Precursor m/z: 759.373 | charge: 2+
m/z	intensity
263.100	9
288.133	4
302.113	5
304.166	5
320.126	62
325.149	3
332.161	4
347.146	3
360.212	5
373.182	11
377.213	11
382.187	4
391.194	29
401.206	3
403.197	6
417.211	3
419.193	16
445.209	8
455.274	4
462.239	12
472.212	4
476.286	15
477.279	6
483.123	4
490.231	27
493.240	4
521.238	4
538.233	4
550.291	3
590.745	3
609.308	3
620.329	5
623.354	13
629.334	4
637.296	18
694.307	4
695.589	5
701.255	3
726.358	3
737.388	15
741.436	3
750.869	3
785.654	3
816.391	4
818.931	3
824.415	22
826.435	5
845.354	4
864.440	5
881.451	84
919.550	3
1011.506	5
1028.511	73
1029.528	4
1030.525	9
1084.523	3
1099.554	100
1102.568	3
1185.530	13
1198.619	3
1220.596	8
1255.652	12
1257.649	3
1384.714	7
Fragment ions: 377.213: y(3) +TTR, 476.286: y(4) +V, 623.354: y(5) +F, 737.388: y(6) +N, 824.415: y(7) +S, 881.451: y(8) +G, 1028.511: y(9) +F, 1099.554: y(10) +A, 550.291: y(10)++, 1198.619: y(11) +V, 1255.652: y(12) +G, 263.100: b(2) +DF, 320.126: b(3) +G, 419.193: b(4) +V, 490.231: b(5) +A, 637.296: b(6) +F, 694.307: b(7) +G, 1011.506: y(9)-NH3, 1384.714: y(13)-H2O, 302.113: b(3)-H2O, 472.212: b(5)-H2O, 609.308: a(6), 750.869: precursor-NH3++, 304.166: FGV internal
Candidate: DFGVAFGSNFVTTR
Probability: 99%
PTMs: none
Chemical formula: C69H100N18O21
Calculated mass: 1516.7310 Da
Share of listed intensity explained: 71%
Order taken from the database: D1-F2, T12-R14

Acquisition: Sampled organism(s): Flavobacterium johnsoniae. Proteolytic enzyme: trypsin. Data acquired on timsTOF Pro.